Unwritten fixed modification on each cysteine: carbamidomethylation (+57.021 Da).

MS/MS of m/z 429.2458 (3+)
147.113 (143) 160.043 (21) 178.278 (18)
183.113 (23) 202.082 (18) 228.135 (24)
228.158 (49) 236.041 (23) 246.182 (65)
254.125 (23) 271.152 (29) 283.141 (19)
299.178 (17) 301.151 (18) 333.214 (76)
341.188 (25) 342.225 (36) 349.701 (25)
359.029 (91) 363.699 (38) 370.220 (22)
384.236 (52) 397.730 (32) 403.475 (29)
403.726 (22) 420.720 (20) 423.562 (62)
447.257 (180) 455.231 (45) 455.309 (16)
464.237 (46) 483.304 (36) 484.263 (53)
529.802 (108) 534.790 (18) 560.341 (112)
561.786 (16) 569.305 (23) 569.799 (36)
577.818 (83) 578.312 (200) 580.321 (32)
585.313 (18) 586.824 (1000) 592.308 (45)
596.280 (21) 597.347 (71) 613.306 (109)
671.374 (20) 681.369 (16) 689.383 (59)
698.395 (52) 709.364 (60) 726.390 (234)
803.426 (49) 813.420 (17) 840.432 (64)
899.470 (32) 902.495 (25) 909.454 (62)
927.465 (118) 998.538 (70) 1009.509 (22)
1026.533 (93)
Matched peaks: 147.113 y1, 202.082 internal NS, 228.135 b2, 246.182 y2, 271.152 internal NR, 283.141 internal NSV-H2O, 299.178 b5^2, 301.151 internal NSV, 333.214 y3, 363.699 b6^2, 370.220 internal NRV, 384.236 b3, 447.257 y4, 455.309 a4, 483.304 b4, 484.263 internal NRVN, 529.802 y9^2, 560.341 y5, 577.818 y10-H2O^2, 578.312 y10-NH3^2, 580.321 b5-NH3, 586.824 y10^2, 597.347 b5, 671.374 y6-H2O, 689.383 y6, 698.395 a6, 709.364 b6-NH3, 726.390 b6, 803.426 y7, 902.495 y8
Ranked matches:
1. INRVNELNSVK | confident, 99%
Modifications: none | Theoretical neutral mass: 1284.7150 Da | Precursor mass error: +0.4 ppm | Explained intensity: 68% | Cleavages seen: 10 of 10 | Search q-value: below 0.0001 | Protein: Aftiphilin (AFTPH, Q6ULP2) | Location: 267-277 | Organism: Homo sapiens | Precursor neutral mass: 1284.716 Da | Residues whose order the peaks leave open: none

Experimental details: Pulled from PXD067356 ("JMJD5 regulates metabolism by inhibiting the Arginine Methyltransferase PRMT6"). The study's record names Homo sapiens and Mus musculus. PAC digest on HILIC beads (KingFisher) with trypsin; nanoLC on 25 cm Aurora C18 column, 70 min gradient; Orbitrap Fusion Lumos, DIA mode (45 windows). The sample: genotype: JMJD5 wild type. The protease used was trypsin. MS/MS on Orbitrap Fusion Lumos, fragmentation by HCD.